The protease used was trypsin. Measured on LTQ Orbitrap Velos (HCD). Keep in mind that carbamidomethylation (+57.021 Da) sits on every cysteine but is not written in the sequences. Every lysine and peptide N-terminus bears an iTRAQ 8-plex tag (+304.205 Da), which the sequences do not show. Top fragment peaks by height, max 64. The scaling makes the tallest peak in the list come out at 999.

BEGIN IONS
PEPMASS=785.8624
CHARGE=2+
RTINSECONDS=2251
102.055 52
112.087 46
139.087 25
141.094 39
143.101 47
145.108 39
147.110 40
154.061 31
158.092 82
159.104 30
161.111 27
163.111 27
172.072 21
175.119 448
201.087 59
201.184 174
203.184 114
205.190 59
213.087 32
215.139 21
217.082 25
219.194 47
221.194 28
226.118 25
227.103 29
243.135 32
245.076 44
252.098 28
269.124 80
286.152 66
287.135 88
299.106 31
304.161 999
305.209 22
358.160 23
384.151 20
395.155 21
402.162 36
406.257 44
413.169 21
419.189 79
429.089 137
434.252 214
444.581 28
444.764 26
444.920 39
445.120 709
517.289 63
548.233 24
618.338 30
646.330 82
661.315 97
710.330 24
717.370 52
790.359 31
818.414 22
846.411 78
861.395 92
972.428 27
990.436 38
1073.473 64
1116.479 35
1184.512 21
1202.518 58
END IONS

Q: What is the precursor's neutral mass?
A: Applying (m/z − 1.00728) × 2 yields 1569.710 Da.

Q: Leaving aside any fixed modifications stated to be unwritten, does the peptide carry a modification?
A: Yes. Reportable: oxidation on M2.

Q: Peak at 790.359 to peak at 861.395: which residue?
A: The peaks are 71.036 apart, matching alanine (A) with residue mass 71.037.

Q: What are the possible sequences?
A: EM(+15.99)EAELEDER
Match probability: 0.99

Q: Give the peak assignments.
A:
102.06	Imm-E
112.09	Imm-R-NH3
158.09	y1-NH3
175.12	y1
201.09	internal EA
215.14	internal EL-CO
217.08	internal ED-CO
243.14	internal EL
245.08	internal ED
286.15	y2-H2O
287.14	y2-NH3
304.16	y2
305.21	cleaved tag
358.16	internal LED
402.16	y3-NH3
406.26	a1
419.19	y3
434.25	b1
517.29	b2-CH4SO
548.23	y4
646.33	b3-CH4SO
661.32	y5
710.33	b3
717.37	b4-CH4SO
790.36	y6
846.41	b5-CH4SO
861.40	y7
972.43	y8-H2O
990.44	y8
1073.47	y9-CH4SO

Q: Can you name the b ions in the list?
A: b1 and b3.

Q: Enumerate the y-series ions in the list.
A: y1, y2, y3, y4, y5, y6, y7 and y8.